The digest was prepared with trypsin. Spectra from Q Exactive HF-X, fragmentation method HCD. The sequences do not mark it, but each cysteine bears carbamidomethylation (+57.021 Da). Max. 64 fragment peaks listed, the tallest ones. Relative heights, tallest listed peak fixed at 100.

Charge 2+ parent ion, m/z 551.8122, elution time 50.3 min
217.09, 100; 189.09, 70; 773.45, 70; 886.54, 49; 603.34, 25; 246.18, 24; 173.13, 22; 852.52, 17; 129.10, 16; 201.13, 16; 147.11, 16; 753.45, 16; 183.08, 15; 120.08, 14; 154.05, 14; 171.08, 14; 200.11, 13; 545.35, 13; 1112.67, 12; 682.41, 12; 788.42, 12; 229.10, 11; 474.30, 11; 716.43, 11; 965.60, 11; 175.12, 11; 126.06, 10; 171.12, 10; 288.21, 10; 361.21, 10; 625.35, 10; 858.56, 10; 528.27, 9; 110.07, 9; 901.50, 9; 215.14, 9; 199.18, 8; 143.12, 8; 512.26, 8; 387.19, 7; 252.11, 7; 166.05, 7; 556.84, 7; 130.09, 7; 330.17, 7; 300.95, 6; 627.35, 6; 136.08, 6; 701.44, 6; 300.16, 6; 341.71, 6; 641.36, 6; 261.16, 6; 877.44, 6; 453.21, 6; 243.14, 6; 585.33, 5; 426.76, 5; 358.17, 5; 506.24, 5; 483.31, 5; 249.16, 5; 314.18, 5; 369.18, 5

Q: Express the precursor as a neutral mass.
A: Computed: 1101.610 Da. Method: (m/z − 1.00728) × 2.

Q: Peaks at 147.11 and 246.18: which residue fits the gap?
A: A gap of 99.07 fits valine (V), residue mass 99.07.

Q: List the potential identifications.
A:
1. SELGIELDVK [99%]

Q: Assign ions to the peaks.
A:
mz,ion
147.11,y1
246.18,y2
361.21,y3
474.30,y4
603.34,y5
716.43,y6
773.45,y7
886.54,y8
217.09,b2
330.17,b3
387.19,b4
129.10,y1-18
130.09,y1-17
585.33,y5-18
369.18,b4-18
189.09,a2
143.12,int. LG-28
171.12,int. LG
215.14,int. EL-28
243.14,int. EL
300.16,int. ELG
358.17,int. ELD
Probable co-eluting peptide: AQGGNIFIVAHGVTIR/3 at m/z 551.65, with y1 175.12, b2 200.11, y2 288.21, y5 545.35, y6 682.41, y7 753.45, y8 852.52, y9 965.60, y10 1112.67